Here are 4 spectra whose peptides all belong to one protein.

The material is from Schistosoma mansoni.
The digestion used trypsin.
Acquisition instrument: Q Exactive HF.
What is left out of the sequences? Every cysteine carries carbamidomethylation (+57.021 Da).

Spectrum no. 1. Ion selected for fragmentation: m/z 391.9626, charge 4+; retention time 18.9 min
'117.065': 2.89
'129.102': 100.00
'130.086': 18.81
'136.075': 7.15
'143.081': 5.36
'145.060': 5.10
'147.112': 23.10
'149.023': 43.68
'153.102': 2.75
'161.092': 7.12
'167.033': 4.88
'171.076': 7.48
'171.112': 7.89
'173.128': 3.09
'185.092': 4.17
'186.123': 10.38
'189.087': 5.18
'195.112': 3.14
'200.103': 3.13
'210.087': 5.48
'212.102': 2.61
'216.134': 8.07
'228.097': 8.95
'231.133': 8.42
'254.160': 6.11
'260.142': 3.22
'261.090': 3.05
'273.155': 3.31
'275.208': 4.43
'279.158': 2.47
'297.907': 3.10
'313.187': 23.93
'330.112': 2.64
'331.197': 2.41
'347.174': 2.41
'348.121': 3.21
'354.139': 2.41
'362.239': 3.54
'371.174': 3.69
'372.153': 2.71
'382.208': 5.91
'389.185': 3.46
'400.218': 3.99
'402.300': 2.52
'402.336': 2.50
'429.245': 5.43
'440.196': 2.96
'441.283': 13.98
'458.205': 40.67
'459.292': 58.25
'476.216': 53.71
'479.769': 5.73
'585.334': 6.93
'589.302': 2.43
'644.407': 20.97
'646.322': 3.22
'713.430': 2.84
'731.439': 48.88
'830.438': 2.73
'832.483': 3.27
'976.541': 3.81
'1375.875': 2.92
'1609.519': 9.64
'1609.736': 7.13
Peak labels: 147.112 -> y1 | 275.208 -> y2 | 362.239 -> y3 | 459.292 -> y4 | 644.407 -> y6 | 731.439 -> y7 | 832.483 -> y8 | 976.541 -> y10 | 260.142 -> b2 | 389.185 -> b3 | 476.216 -> b4 | 589.302 -> b5 | 646.322 -> b6 | 129.102 -> y1-H2O | 130.086 -> y1-NH3 | 441.283 -> y4-H2O | 713.430 -> y7-H2O | 479.769 -> y10-H2O++ | 371.174 -> b3-H2O | 458.205 -> b4-H2O | 117.065 -> int GS-CO | 145.060 -> int GS | 161.092 -> int ST-CO | 171.076 -> int ST-H2O | 171.112 -> int LG | 185.092 -> int PS | 186.123 -> int GK | 189.087 -> int ST | 216.134 -> int SK | 261.090 -> int ME | 273.155 -> int SGK | 313.187 -> int KPS | 330.112 -> int MES-H2O | 348.121 -> int MES
Assignment: KMESLGSTSGKPSKK
Certainty: confident, 99%

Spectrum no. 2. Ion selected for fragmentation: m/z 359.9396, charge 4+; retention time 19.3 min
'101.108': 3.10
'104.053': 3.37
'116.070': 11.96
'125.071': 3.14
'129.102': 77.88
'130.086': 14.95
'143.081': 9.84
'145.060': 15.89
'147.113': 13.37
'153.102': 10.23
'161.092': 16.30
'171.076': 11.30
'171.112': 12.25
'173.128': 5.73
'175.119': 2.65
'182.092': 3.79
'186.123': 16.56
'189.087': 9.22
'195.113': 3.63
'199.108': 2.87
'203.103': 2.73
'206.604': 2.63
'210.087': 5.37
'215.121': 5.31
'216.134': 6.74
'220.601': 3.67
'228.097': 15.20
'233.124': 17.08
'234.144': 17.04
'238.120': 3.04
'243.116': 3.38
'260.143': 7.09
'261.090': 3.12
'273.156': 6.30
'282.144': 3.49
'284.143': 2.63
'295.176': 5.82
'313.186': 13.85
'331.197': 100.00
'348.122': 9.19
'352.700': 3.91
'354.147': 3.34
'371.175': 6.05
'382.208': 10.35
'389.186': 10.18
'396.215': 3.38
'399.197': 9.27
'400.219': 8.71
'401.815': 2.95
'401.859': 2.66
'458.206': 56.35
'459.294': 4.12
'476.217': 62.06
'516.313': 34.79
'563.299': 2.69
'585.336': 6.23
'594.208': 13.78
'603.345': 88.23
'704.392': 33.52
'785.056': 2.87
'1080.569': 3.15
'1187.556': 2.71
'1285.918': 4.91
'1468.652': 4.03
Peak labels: 147.113 -> y1 | 234.144 -> y2 | 331.197 -> y3 | 459.294 -> y4 | 516.313 -> y5 | 603.345 -> y6 | 704.392 -> y7 | 352.700 -> y7++ | 396.215 -> y8++ | 260.143 -> b2 | 389.186 -> b3 | 476.217 -> b4 | 129.102 -> y1-H2O | 130.086 -> y1-NH3 | 216.134 -> y2-H2O | 313.186 -> y3-H2O | 585.336 -> y6-H2O | 243.116 -> b2-NH3 | 371.175 -> b3-H2O | 458.206 -> b4-H2O | 101.108 -> a1 | 145.060 -> int GS | 161.092 -> int ST-CO | 171.076 -> int ST-H2O | 171.112 -> int LG | 186.123 -> int GK | 189.087 -> int ST | 261.090 -> int ME | 273.156 -> int SGK | 348.122 -> int MES | 104.053 -> immonium M
Assignment: KMESLGSTSGKPSK
Certainty: confident, 99%

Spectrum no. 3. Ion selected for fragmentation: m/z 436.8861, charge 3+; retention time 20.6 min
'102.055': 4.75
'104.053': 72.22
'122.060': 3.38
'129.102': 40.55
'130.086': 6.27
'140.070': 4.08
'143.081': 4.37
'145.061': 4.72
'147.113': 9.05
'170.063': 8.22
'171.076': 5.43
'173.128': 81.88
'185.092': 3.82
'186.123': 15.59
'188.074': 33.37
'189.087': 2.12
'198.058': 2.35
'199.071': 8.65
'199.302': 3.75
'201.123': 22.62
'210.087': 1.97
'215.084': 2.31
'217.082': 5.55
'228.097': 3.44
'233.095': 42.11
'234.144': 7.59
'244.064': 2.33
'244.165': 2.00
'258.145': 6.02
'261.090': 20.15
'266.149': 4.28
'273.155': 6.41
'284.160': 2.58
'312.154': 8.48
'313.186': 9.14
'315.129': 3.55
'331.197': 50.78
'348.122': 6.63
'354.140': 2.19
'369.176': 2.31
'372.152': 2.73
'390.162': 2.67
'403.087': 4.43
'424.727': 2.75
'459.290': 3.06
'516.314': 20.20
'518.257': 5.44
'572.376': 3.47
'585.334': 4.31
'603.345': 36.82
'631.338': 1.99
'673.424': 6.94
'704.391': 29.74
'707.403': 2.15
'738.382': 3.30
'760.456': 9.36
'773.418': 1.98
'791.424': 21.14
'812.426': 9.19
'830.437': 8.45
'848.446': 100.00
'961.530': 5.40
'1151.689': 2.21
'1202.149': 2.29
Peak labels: 147.113 -> y1 | 234.144 -> y2 | 331.197 -> y3 | 459.290 -> y4 | 516.314 -> y5 | 603.345 -> y6 | 704.391 -> y7 | 791.424 -> y8 | 848.446 -> y9 | 424.727 -> y9++ | 961.530 -> y10 | 261.090 -> b2 | 348.122 -> b3 | 129.102 -> y1-H2O | 130.086 -> y1-NH3 | 313.186 -> y3-H2O | 585.334 -> y6-H2O | 773.418 -> y8-H2O | 830.437 -> y9-H2O | 233.095 -> a2 | 145.061 -> int GS | 171.076 -> int ST-H2O | 173.128 -> int SL-CO | 185.092 -> int PS | 186.123 -> int GK | 189.087 -> int ST | 199.071 -> int ES-H2O | 201.123 -> int SL | 217.082 -> int ES | 258.145 -> int SLG | 273.155 -> int SGK | 102.055 -> immonium E | 104.053 -> immonium M
Assignment: MESLGSTSGKPSK
Certainty: confident, 99%

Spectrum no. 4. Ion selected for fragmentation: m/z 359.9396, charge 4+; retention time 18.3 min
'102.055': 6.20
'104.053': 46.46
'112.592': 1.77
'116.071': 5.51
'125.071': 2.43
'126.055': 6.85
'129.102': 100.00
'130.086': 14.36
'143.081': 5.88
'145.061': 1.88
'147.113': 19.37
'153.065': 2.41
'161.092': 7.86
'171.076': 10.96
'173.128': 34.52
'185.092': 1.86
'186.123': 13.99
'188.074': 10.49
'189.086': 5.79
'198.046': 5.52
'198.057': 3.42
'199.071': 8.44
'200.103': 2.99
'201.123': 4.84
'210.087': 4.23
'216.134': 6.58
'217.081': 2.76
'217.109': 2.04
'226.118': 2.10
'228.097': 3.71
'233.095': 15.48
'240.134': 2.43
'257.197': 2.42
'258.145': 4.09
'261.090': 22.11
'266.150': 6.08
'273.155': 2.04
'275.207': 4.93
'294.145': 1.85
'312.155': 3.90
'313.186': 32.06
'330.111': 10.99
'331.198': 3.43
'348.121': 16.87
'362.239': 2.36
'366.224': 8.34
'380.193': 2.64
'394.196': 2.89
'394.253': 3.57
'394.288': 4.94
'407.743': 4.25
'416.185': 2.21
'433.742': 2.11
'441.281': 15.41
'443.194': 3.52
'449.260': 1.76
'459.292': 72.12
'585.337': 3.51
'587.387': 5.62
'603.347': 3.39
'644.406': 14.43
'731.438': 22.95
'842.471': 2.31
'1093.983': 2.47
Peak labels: 147.113 -> y1 | 275.207 -> y2 | 362.239 -> y3 | 459.292 -> y4 | 587.387 -> y5 | 644.406 -> y6 | 731.438 -> y7 | 366.224 -> y7++ | 261.090 -> b2 | 348.121 -> b3 | 129.102 -> y1-H2O | 130.086 -> y1-NH3 | 257.197 -> y2-H2O | 441.281 -> y4-H2O | 407.743 -> y8-H2O++ | 330.111 -> b3-H2O | 443.194 -> b4-H2O | 233.095 -> a2 | 145.061 -> int GS | 161.092 -> int ST-CO | 171.076 -> int ST-H2O | 173.128 -> int SL-CO | 185.092 -> int PS | 186.123 -> int GK | 189.086 -> int ST | 199.071 -> int ES-H2O | 201.123 -> int SL | 216.134 -> int SK | 217.081 -> int ES | 240.134 -> int SLG-H2O | 258.145 -> int SLG | 273.155 -> int SGK | 313.186 -> int KPS | 102.055 -> immonium E | 104.053 -> immonium M
Assignment: MESLGSTSGKPSKK
Certainty: confident, 99%

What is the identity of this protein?
Peptidyl-prolyl cis-trans isomerase (Q26565).

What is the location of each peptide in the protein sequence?
KMESLGSTSGKPSK (138-151), KMESLGSTSGKPSKK (138-152), MESLGSTSGKPSK (139-151), MESLGSTSGKPSKK (139-152).

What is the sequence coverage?
15 of the 161 residues, or 9%.